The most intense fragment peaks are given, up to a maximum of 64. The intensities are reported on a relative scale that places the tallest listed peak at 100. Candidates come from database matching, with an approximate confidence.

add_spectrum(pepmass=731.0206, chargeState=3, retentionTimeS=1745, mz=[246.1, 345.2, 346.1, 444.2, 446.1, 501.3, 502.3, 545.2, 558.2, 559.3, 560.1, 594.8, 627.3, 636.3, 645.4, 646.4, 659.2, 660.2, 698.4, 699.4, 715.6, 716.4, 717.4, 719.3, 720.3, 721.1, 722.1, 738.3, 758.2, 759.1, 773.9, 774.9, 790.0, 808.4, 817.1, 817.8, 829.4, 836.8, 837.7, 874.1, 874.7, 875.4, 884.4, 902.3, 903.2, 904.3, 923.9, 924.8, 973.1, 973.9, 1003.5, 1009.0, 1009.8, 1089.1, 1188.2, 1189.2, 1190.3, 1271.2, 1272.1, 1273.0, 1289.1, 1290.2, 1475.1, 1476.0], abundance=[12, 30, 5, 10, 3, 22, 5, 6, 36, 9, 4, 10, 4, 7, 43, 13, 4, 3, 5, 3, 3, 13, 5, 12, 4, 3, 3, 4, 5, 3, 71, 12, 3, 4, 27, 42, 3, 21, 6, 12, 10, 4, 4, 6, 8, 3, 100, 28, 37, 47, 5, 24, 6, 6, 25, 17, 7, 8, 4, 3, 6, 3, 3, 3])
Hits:
1) C[+57.0215]GGAESDIIDAVTWASGGVVAR, 0.99
PTMs: carbamidomethylation on C1; Precursor mass error: +1.1 ppm; Matched intensity: 66%; Backbone bonds with an ion: 11 of 21; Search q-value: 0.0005; Neutral mass: 2190.040 Da
Fragment assignments:
246.1: y2
345.2: y3
444.2: y4
501.3: y5
558.2: y6
559.3: y6 isotope
594.8: b12^2+
627.3: y7-H2O
645.4: y7
646.4: y7 isotope
659.2: b7-H2O
698.4: y8-H2O
716.4: y8
717.4: y8 isotope
738.3: b14^2+
773.9: b15^2+
808.4: b16-H2O^2+
817.8: b16^2+
836.8: b17-H2O^2+
874.1: b18^2+
884.4: y9-H2O
902.3: y9
903.2: b9
904.3: b9 isotope
923.9: b19^2+ or y18^2+
973.9: b20^2+
1003.5: y10
1009.0: b21^2+

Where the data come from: Digestion was done with trypsin. Spectra from LTQ Orbitrap. Expect fragment mass errors of up to 0.5 m/z.